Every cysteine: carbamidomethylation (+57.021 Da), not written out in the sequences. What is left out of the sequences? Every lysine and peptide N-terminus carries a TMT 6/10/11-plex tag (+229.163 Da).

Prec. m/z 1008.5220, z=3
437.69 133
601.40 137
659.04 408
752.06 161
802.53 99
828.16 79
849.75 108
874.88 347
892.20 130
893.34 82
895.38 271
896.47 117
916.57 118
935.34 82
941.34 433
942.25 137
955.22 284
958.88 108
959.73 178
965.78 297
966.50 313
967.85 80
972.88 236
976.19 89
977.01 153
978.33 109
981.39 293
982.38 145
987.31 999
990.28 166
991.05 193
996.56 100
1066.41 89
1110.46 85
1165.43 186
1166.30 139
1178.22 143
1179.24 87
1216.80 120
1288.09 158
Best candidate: TAKDVVEN(deam)GETADQTLSLM(ox)EQLR, probable
Formula: C121[13C]8H217N31[15N]2O47S
Calculated monoisotopic mass: 3022.5534 Da
Matched intensity: 22%
Backbone bonds with an ion: 8 of 22
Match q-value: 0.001
Protein's organism: Homo sapiens
Neutral mass: 3022.544 Da
Residues whose order the peaks leave open: T1-A2, K3-E7, G9-E10, A12-D13, T15-S17, L18-R23
Ions assigned: 601.40 b7++, 659.04 b8++, 752.06 b10++, 802.53 b11++, 874.88 y21+++, 895.38 b13++, 959.73 b14++, 1110.46 b17++

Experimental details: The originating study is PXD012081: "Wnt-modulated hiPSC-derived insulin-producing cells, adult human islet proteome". The biological source of the sample is Homo sapiens. Experimental condition: run type: fraction series; material: hiPSC-derived pancreatic endocrine cells and adult pancreatic islets (mixed in TMT pool); extract: basic pH reversed-phase peptide fraction. Cleavage enzyme: trypsin. Acquired on Orbitrap Fusion with CID. MS2 resolution: low (0.5 m/z tolerance).